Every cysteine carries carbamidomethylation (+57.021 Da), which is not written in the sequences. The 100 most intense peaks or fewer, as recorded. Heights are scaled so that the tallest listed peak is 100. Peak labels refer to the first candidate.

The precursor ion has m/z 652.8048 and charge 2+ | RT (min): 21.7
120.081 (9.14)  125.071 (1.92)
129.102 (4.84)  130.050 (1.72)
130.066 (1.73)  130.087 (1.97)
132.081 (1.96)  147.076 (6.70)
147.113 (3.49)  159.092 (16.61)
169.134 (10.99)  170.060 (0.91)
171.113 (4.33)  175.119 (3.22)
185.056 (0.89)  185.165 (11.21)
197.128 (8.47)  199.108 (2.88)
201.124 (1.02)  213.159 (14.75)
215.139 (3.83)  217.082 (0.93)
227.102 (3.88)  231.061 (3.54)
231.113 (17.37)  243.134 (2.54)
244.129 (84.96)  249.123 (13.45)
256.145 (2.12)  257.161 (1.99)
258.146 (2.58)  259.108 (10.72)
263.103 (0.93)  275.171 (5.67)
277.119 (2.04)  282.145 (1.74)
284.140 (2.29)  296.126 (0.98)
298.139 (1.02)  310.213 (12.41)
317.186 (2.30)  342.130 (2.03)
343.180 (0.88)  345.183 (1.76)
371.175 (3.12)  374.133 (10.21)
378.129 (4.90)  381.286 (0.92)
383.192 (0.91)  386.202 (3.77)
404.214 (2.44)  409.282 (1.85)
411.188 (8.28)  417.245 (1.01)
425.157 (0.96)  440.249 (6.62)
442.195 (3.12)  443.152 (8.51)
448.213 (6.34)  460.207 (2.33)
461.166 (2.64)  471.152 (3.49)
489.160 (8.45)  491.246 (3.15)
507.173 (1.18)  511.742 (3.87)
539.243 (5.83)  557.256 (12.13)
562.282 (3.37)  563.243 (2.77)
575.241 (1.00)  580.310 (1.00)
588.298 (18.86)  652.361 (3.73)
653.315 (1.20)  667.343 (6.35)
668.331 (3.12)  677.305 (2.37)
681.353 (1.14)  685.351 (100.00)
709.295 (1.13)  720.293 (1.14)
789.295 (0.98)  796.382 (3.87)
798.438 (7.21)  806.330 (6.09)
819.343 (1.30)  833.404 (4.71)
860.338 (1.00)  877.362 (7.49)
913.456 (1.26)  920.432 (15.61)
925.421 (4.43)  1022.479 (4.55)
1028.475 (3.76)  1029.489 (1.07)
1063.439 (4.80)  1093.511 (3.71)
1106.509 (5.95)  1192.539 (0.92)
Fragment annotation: 147.11 is y1 | 275.17 is y2 | 404.21 is y3 | 491.25 is y4 | 588.30 is y5 | 685.35 is y6 | 343.18 is y6 2+ | 798.44 is y7 | 913.46 is y8 | 277.12 is b2 | 507.17 is b4 | 129.10 is y1-H2O | 130.09 is y1-NH3 | 257.16 is y2-H2O | 258.15 is y2-NH3 | 386.20 is y3-H2O | 667.34 is y6-H2O | 668.33 is y6-NH3 | 259.11 is b2-H2O | 374.13 is b3-H2O | 489.16 is b4-H2O | 249.12 is a2 | 282.15 is internal PPS | 378.13 is internal FDD | 411.19 is internal PPSE | 442.20 is internal PSEQ | 539.24 is internal PPSEQ | 120.08 is imm F
Best hit: EFDDLPPSEQK
How sure: high, 99%
PTMs: none; Matched intensity: 40%; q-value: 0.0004; Neutral mass: 1303.595 Da
Probably co-isolated: LEWANEDGTDR/2 at m/z 653.29, with 175.12 is y1 | 243.13 is b2 | 448.21 is y4 | 563.24 is y5 | 806.33 is y7 | 877.36 is y8 | 1063.44 is y9

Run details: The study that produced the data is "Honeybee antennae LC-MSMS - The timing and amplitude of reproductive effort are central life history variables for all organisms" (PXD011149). Sampled organism(s): Apis mellifera. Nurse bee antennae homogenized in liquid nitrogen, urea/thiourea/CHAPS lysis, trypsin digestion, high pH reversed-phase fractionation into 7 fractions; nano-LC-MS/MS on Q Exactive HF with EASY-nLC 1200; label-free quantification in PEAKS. Proteolytic enzyme: trypsin.